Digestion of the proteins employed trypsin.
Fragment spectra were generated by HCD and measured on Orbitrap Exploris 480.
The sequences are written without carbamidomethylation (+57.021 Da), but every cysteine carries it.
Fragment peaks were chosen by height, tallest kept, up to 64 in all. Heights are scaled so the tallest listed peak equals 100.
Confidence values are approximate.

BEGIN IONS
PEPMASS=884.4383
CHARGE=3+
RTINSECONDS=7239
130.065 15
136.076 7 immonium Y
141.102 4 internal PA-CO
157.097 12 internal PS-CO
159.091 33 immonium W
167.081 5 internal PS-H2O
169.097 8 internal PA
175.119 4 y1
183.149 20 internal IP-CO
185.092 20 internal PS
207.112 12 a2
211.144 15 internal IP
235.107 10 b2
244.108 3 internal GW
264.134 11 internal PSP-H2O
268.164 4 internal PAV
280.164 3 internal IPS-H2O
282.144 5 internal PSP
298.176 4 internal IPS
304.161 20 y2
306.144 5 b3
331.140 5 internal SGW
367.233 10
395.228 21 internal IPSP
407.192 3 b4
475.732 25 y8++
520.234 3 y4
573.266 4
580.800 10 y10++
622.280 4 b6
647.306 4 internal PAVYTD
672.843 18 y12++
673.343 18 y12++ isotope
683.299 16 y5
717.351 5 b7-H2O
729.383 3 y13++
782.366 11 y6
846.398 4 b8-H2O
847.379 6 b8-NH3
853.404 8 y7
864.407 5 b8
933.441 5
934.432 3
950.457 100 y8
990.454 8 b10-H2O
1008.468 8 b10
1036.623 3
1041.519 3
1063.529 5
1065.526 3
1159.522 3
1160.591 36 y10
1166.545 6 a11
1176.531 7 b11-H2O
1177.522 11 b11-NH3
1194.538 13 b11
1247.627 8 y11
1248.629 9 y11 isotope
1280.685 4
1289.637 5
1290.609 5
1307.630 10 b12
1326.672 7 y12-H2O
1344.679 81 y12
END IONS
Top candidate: AYATNTLESGWIPSPLPAVYTDER (near certain)
Mods: none; Precursor error: +0.6 ppm; Matched intensity: 91%; Precursor neutral mass: 2650.293 Da; Order taken from the database: A1-Y2, N5-T6, L7-E8, S9-G10, P15-L16, T21-D22